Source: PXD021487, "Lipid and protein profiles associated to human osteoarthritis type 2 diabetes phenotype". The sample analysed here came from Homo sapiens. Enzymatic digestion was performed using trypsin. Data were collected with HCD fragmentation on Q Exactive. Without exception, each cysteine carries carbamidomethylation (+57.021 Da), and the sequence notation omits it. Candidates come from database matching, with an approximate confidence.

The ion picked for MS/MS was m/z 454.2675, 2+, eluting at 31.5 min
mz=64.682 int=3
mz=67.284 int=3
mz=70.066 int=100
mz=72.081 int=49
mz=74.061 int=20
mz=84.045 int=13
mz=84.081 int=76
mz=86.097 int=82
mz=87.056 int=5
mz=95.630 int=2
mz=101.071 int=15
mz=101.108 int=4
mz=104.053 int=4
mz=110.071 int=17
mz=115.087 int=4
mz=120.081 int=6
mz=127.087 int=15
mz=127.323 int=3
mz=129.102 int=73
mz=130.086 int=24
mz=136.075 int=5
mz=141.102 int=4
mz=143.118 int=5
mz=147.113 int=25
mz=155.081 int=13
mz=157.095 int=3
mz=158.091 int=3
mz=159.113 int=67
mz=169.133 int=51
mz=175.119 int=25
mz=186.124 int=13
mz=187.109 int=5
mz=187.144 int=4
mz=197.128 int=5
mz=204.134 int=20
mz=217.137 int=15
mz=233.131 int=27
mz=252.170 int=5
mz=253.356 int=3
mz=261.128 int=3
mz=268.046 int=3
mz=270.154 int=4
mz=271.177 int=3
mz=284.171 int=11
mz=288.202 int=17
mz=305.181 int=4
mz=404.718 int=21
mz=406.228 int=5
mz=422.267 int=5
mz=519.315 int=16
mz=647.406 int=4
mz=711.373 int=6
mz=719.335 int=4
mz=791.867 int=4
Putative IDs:
#1 M[Oxidation]IKLTTGK	very strong
Modified residues: oxidation on M1; Formula: C39H74N10O12S; Explained intensity: 45%; Backbone bonds with an ion: 6 of 7; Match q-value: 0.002; Precursor neutral mass: 906.520 Da; Stretches of unproven order: M1-I2
Labelled peaks:
74.061 → T immonium
84.081 → K-17 immonium
86.097 → L/I immonium
101.108 → K immonium
104.053 → M immonium
129.102 → y1-18
130.086 → y1-17
147.113 → y1
186.124 → y2-18
187.109 → y2-17
197.128 → b2-64
204.134 → y2
233.131 → a2
261.128 → b2
305.181 → y3
406.228 → y4
422.267 → precursor-64(2+)
519.315 → y5
647.406 → y6